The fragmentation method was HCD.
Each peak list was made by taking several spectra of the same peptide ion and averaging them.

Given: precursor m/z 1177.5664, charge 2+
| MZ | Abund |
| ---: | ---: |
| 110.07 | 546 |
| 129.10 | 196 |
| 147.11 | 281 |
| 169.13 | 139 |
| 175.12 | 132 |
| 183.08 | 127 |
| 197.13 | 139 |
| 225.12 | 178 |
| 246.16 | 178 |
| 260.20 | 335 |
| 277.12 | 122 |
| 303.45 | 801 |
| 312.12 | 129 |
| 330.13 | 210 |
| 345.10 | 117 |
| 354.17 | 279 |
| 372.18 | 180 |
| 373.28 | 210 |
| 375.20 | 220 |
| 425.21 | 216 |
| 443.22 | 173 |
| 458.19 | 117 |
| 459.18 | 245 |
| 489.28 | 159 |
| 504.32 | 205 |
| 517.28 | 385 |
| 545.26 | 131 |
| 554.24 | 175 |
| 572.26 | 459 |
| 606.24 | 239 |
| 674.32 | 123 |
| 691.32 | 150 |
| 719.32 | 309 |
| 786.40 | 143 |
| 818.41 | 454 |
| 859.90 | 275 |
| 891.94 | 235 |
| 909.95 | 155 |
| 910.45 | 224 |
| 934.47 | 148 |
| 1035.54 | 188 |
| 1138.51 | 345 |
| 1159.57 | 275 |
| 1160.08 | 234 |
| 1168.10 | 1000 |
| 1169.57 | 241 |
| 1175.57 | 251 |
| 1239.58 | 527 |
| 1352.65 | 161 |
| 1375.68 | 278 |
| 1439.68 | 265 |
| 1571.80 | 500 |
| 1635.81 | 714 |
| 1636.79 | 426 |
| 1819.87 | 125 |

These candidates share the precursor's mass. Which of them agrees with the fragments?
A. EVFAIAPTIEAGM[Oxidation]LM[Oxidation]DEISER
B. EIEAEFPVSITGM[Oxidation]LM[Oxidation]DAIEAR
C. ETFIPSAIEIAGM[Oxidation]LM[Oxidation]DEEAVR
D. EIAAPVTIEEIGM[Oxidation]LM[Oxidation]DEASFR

Select B (EIEAEFPVSITGM[Oxidation]LM[Oxidation]DAIEAR). A count of matched b and y ions gives 1 for A, 15 for B, 2 for C and 1 for D.

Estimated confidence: 99%
Fragment ions: y1 (175.12); b2-H2O (225.12); y2 (246.16); internal-EAE-H2O (312.12); internal-EAE (330.13); b3-H2O (354.17); b3 (372.18); y3 (375.20); b4-H2O (425.21); b4 (443.22); b5-H2O (554.24); b5 (572.26); b6 (719.32); y15-CH4SO++ (786.40); y15++ (818.41); y16++ (891.94); y8 (934.47); y10 (1138.51); y11-CH4SO (1175.57); y11 (1239.58); y12 (1352.65); y13-CH4SO (1375.68); y13 (1439.68); y15-CH4SO (1571.80); y15 (1635.81); y15 isotope (1636.79)